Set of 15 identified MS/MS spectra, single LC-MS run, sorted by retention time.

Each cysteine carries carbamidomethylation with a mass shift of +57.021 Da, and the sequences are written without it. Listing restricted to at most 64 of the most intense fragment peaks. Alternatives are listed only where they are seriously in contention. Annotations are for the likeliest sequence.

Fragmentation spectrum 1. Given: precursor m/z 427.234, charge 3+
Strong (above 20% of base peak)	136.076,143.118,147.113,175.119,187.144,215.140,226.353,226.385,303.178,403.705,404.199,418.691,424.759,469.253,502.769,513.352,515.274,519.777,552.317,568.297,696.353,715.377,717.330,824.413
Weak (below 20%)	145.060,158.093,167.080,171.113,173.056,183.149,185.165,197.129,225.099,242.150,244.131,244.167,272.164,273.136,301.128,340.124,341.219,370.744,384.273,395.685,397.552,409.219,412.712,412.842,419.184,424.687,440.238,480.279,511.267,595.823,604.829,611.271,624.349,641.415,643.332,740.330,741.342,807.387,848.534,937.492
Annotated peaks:
175.119	y1
303.178	y2
440.238	y3
568.297	y4
696.353	y5
824.413	y6
412.712	y6^2
937.492	y7
469.253	y7^2
519.777	y8^2
604.829	y10^2
242.150	b3
158.093	y1-NH3
807.387	y6-NH3
404.199	y6-NH3^2
511.267	y8-NH3^2
595.823	y10-H2O^2
Proposed peptide: AGLTLQQQHQR
Match confidence: near certain
Intensity explained: 32%
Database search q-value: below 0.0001
Taxon: Homo sapiens

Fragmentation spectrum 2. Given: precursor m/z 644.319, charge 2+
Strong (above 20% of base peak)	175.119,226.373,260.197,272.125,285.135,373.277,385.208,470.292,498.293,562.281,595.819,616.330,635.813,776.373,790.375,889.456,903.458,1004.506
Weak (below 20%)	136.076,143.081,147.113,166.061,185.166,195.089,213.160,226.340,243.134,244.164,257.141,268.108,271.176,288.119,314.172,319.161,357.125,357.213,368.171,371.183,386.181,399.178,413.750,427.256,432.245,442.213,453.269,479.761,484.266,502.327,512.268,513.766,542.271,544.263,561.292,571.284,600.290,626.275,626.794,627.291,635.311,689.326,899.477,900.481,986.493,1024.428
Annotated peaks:
175.119	y1
776.373	y7
889.456	y8
513.766	y9^2
542.271	y10^2
399.178	b4
512.268	b5
371.183	a4
484.266	a5
635.311	p-H2O^2
Proposed peptide: GFGHLCAAEVAR
Match confidence: near certain
Intensity explained: 15%
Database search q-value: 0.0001
Taxon: Homo sapiens

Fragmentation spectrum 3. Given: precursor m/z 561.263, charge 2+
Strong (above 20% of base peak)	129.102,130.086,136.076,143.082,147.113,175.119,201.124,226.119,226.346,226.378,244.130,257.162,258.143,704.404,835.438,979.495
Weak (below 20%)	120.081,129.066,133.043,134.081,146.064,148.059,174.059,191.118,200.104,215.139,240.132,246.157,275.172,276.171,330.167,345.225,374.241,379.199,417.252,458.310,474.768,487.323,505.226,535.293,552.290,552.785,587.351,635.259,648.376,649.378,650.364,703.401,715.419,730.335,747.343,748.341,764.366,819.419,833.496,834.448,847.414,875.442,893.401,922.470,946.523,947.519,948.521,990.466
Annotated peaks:
175.119	y1
246.157	y2
345.225	y3
458.310	y4
587.351	y5
715.419	y6
875.442	y7
990.466	y8
133.043	C(cam) immonium
Proposed peptide: MDCQELVAR
Match confidence: very likely
Intensity explained: 9%
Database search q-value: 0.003
Taxon: Homo sapiens
Looks chimeric with: AAGSGELGVTMK (2+), giving b2 143.082, y1 147.113, b3 200.104, y3 379.199, y5 535.293, y6 648.376

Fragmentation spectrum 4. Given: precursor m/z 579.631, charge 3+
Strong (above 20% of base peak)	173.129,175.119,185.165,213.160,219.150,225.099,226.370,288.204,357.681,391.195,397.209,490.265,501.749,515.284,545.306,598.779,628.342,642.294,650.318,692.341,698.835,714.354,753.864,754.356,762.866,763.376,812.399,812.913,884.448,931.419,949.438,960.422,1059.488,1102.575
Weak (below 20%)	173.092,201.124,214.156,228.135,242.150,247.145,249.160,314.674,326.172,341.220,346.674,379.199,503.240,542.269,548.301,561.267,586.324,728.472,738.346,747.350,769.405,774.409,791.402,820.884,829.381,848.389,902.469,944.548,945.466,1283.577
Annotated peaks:
175.119	y1
391.195	y3
490.265	y4
714.354	y6
357.681	y6^2
829.381	y7
960.422	y8
1059.488	y9
598.779	y10^2
1283.577	y11
642.294	y11^2
698.835	y12^2
762.866	y13^2
812.399	y14^2
213.160	b2
341.220	b3
753.864	y13-H2O^2
754.356	y13-NH3^2
185.165	a2
Proposed peptide: IVQLSHVMDSHVSER
Match confidence: near certain
Intensity explained: 37%
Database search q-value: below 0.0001
Taxon: Homo sapiens

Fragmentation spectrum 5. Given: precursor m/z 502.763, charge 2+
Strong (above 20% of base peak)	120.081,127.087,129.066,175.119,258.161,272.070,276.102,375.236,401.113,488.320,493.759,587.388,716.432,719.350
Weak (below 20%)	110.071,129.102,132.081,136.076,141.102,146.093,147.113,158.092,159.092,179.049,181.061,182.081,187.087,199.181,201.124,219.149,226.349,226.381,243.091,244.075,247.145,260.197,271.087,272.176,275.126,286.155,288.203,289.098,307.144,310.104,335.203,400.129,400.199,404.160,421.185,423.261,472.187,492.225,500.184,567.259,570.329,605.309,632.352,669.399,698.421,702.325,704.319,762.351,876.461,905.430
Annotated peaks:
175.119	y1
288.203	y2
375.236	y3
488.320	y4
587.388	y5
716.432	y6
876.461	y7
289.098	b2
158.092	y1-NH3
698.421	y6-H2O
271.087	b2-H2O
272.070	b2-NH3
400.129	b3-H2O
401.113	b3-NH3
500.184	b4-NH3
493.759	p-H2O^2
201.124	internal LS
Proposed peptide: QCEVLSIR
Match confidence: near certain
Intensity explained: 42%
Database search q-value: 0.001
Taxon: Homo sapiens

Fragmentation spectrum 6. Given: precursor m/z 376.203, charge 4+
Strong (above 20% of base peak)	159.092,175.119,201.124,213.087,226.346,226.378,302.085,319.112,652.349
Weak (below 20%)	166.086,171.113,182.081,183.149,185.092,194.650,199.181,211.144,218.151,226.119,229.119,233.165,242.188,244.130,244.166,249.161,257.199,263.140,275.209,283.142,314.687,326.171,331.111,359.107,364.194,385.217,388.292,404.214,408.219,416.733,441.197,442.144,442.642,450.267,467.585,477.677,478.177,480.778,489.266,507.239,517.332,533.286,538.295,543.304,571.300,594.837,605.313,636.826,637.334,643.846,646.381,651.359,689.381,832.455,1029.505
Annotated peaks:
275.209	y2
388.292	y3
194.650	y3^2
517.332	y4
646.381	y5
832.455	y6
416.733	y6^2
480.778	y7^2
538.295	y8^2
594.837	y9^2
652.349	y10^2
467.585	y11^3
257.199	y2-H2O
314.687	y5-H2O^2
408.219	y6-NH3^2
171.113	a2
326.171	internal PDL
441.197	internal PDLD
159.092	W immonium
Proposed peptide: TPDLDKWEEIKK
Match confidence: near certain
Intensity explained: 24%
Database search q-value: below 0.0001
Taxon: Homo sapiens

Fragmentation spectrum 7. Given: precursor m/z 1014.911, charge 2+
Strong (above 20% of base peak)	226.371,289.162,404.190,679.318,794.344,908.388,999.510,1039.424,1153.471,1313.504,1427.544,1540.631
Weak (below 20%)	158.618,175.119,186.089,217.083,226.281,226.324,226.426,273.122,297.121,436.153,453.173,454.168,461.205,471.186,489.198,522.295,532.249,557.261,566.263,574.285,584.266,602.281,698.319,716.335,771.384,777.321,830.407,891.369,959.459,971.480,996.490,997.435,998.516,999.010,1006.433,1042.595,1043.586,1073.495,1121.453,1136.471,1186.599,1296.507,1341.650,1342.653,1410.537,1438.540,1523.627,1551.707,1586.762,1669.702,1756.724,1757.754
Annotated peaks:
175.119	y1
289.162	y2
404.190	y3
532.249	y4
679.318	y5
794.344	y6
908.388	y7
1039.424	y8
1153.471	y9
1313.504	y10
1427.544	y11
1540.631	y12
1756.724	y14
186.089	b3
273.122	b4
489.198	b6
602.281	b7
1121.453	b11
777.321	y6-NH3
891.369	y7-NH3
1410.537	y11-NH3
471.186	b6-H2O
584.266	b7-H2O
698.319	b8-H2O
574.285	a7
217.083	internal SE
Proposed peptide: GAGSSEINCNMNDFQDNR
Match confidence: near certain
Intensity explained: 58%
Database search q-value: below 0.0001
Taxon: Homo sapiens

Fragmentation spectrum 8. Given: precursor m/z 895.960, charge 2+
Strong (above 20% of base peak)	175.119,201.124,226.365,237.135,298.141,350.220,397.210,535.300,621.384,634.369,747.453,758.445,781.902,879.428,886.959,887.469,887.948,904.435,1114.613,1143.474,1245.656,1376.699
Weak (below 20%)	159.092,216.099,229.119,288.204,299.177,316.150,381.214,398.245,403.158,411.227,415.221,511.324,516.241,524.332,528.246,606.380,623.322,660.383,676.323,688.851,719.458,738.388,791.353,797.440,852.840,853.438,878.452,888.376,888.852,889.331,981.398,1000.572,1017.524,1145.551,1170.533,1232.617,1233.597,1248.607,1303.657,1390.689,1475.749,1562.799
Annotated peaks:
175.119	y1
288.204	y2
524.332	y4
621.384	y5
758.445	y6
1000.572	y8
1114.613	y9
1245.656	y10
1376.699	y11
688.851	y11^2
1475.749	y12
738.388	y12^2
1562.799	y13
781.902	y13^2
229.119	b2
316.150	b3
415.221	b4
791.353	b7
904.435	b8
1170.533	b10
298.141	b3-H2O
397.210	b4-H2O
528.246	b5-H2O
201.124	a2
886.959	p-H2O^2
237.135	internal HV
350.220	internal HVL
Proposed peptide: EVSVMMNLEHPHVLR
Match confidence: near certain
Intensity explained: 47%
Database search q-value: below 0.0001
Taxon: Homo sapiens

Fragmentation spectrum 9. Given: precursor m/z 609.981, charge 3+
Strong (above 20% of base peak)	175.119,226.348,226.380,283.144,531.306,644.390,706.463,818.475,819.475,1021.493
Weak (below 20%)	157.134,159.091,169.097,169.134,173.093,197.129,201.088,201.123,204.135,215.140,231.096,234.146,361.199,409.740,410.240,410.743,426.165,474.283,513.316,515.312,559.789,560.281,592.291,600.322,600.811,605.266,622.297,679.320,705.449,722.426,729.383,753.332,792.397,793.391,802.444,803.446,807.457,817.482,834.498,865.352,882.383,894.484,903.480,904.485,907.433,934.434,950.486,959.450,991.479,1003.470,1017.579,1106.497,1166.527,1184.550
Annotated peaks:
175.119	y1
361.199	y2
474.283	y3
531.306	y4
644.390	y5
807.457	y6
894.484	y7
592.291	y10^2
1021.493	b10
1184.550	b11
1003.470	b10-H2O
1166.527	b11-H2O
159.091	W immonium
Proposed peptide: KVNTTTSSDSYIGLWR
Match confidence: near certain
Intensity explained: 32%
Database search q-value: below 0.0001
Taxon: Homo sapiens

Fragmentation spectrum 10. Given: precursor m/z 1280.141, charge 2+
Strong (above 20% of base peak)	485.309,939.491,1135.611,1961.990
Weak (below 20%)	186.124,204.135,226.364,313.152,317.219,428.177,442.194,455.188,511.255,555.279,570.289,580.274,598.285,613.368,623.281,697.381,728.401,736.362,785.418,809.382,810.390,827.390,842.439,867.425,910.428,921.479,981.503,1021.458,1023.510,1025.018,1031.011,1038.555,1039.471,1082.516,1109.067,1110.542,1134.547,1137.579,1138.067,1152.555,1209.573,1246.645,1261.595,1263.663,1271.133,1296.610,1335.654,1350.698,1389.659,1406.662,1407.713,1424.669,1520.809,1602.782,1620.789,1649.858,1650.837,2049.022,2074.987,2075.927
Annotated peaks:
204.135	y2
317.219	y3
485.309	y5
613.368	y7
728.401	y8
785.418	y9
842.439	y10
939.491	y11
1038.555	y12
1135.611	y13
1263.663	y14
1350.698	y15
1407.713	y16
1520.809	y17
1649.858	y18
1961.990	y21
981.503	y21^2
2049.022	y22
1025.018	y22^2
1109.067	y24^2
1137.579	y25^2
511.255	b6
598.285	b7
910.428	b10
1039.471	b11
1152.555	b12
1209.573	b13
1296.610	b14
1424.669	b15
1620.789	b17
2074.987	b23
186.124	y2-H2O
921.479	y11-H2O
1246.645	y14-NH3
580.274	b7-H2O
1021.458	b11-H2O
1134.547	b12-H2O
1406.662	b15-H2O
1602.782	b17-H2O
570.289	a7
1271.133	p-H2O^2
313.152	internal PSQ
442.194	internal PSQE
455.188	internal PGGDGA
555.279	internal PSQEL
Proposed peptide: GDLGPASPSQELGSQPVPGGDGAPALGK
Match confidence: near certain
Intensity explained: 86%
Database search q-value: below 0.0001
Taxon: Homo sapiens

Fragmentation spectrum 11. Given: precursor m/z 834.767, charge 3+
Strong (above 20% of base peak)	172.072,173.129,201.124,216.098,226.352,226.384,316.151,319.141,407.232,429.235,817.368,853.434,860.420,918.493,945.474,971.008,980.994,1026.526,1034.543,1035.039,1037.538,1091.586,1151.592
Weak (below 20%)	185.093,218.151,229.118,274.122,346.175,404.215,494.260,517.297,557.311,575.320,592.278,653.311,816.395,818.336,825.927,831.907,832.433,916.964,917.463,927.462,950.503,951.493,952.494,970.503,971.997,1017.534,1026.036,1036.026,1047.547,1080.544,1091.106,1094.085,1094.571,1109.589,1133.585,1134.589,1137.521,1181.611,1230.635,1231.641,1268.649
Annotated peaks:
407.232	y3
494.260	y4
1080.544	y10
831.907	y15^2
860.420	y16^2
916.964	y17^2
945.474	y18^2
980.994	y19^2
1037.538	y20^2
1094.085	y21^2
1151.592	y22^2
201.124	b2
316.151	b3
429.235	b4
173.129	a2
917.463	y17^2 isotope
Proposed peptide: TVDLLAGLGAERPETANTAQSPYK
Match confidence: very likely
Intensity explained: 40%
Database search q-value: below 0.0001
Taxon: Homo sapiens

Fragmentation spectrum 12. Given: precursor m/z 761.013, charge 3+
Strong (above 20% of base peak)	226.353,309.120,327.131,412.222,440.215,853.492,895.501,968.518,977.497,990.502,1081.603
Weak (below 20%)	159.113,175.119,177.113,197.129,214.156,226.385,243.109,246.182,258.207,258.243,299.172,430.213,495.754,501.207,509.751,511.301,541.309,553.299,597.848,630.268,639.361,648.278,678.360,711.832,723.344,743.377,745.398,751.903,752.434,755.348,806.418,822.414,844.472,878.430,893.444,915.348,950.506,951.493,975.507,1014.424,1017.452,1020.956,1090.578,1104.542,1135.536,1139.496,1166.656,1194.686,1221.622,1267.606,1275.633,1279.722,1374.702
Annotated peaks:
175.119	y1
678.360	y5
806.418	y6
893.444	y7
990.502	y8
495.754	y8^2
1104.542	y9
1267.606	y10
915.348	b8
1014.424	b9
755.348	p-NH3^3
Proposed peptide: MDEPNAEQVYNPSQFENLR
Match confidence: very likely
Intensity explained: 12%
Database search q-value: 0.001
Taxon: Homo sapiens

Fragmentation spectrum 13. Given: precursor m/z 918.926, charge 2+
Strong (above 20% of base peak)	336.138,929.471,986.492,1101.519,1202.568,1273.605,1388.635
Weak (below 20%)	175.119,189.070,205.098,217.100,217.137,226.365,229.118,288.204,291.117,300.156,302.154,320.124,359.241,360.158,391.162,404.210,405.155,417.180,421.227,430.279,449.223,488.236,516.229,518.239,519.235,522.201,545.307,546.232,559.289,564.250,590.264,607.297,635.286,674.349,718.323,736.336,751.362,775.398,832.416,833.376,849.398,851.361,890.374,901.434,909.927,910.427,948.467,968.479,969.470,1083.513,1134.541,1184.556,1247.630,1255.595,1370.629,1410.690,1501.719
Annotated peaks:
175.119	y1
288.204	y2
359.241	y3
430.279	y4
545.307	y5
674.349	y6
775.398	y7
832.416	y8
929.471	y9
986.492	y10
1101.519	y11
1202.568	y12
1273.605	y13
1388.635	y14
1501.719	y15
751.362	y15^2
205.098	b2
336.138	b3
449.223	b4
564.250	b5
635.286	b6
736.336	b7
851.361	b8
968.479	y10-H2O
969.470	y10-NH3
1083.513	y11-H2O
1184.556	y12-H2O
1255.595	y13-H2O
1370.629	y14-H2O
718.323	b7-H2O
890.374	b9-H2O
421.227	a4
607.297	a6
909.927	p-H2O^2
189.070	internal GM
229.118	internal LD
300.156	internal LDA
302.154	internal GML
360.158	internal MLD
417.180	internal GMLD
910.427	p-H2O^2 isotope
Proposed peptide: FGMLDATDGPGTEDAALR
Match confidence: near certain
Intensity explained: 84%
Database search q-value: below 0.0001
Taxon: Homo sapiens

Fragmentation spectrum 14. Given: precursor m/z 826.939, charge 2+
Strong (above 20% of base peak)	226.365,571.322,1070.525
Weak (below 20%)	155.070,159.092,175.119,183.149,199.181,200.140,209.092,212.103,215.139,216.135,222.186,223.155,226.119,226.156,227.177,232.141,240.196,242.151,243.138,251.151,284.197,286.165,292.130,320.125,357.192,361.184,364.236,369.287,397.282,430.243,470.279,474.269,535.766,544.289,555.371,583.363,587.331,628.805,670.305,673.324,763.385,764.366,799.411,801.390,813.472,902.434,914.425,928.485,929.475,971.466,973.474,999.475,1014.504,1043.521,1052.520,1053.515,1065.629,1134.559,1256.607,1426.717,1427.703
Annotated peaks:
175.119	y1
430.243	y4
544.289	y5
673.324	y6
801.390	y7
902.434	y8
973.474	y9
1070.525	y10
535.766	y10^2
1256.607	y11
628.805	y11^2
1426.717	y13
227.177	b2
284.197	b3
397.282	b4
583.363	b5
1052.520	y10-H2O
199.181	a2
369.287	a4
555.371	a5
212.103	internal NP
357.192	internal GLW
470.279	internal LGLW
159.092	W immonium
1053.515	y10-H2O isotope
Proposed peptide: LLGLWPATQENPSAR
Match confidence: near certain
Intensity explained: 52%
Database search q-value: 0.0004
Taxon: Homo sapiens

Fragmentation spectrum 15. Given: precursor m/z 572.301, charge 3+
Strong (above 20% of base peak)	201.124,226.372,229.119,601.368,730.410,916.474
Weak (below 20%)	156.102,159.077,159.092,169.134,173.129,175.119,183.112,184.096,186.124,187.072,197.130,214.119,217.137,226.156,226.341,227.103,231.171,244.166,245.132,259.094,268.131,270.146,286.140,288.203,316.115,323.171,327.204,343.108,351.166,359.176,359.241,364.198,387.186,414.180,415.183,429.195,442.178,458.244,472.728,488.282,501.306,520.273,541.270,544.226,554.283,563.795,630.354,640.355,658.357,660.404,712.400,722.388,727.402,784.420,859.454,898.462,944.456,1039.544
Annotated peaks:
244.166	y2
501.306	y5
630.354	y6
727.402	y7
364.198	y7^2
784.420	y8
944.456	y9
472.728	y9^2
245.132	b2
359.176	b3
458.244	b4
658.357	b6
226.156	y2-H2O
1039.544	y10-H2O
520.273	y10-H2O^2
640.355	b6-H2O
217.137	a2
Proposed peptide: LMNVLSLCGPESGLPK
Match confidence: very likely
Intensity explained: 12%
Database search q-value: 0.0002
Taxon: Homo sapiens

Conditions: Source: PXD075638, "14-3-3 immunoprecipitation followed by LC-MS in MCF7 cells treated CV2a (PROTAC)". organism=Homo sapiens. The study tests whether a molecular glue-based PROTAC (CV2a), linking a 14-3-3/ERα stabilizer to a VHL ligand, stabilizes the 14-3-3/ERα complex in cells. MCF7 cells were treated with vehicle (DMSO) or 10 µM CV2a for 6 or 24 h, and endogenous 14-3-3 was immunoprecipitated and its interactors were profiled by label-free LC-MS/MS. Sample details: strain: MCF7; material: cells; extract: pan-14-3-3 immunoprecipitation. Protease used: trypsin. MS2 spectra: HCD, acquired on Orbitrap Exploris 480.